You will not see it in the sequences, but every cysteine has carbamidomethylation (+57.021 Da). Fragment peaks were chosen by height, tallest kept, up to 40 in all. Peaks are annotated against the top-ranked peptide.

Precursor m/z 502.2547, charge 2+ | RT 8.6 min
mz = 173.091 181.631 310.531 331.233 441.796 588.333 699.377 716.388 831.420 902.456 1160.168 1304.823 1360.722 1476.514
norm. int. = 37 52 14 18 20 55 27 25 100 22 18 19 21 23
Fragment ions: y3 = 331.233, y6 = 588.333, y7 = 716.388, y8 = 831.420, y9 = 902.456, b2 = 173.091
Interpretation: TADQGEALAK (99%)
Precursor mass error: -3.3 ppm; Bonds covered: 5 of 9; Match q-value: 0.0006; Protein match: Ras-related protein SEC4 (SEC4, P07560); Protein positions: 143-152; Observed mass: 1002.495 Da; Specificity: one end was not made by the enzyme; Order taken from the database: G5-A7, L8-K10

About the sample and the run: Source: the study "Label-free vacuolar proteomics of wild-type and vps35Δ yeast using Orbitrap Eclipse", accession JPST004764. Origin (species): Saccharomyces cerevisiae. Proteins were subjected to digestion with trypsin. Instrument and fragmentation method: Orbitrap Eclipse, HCD.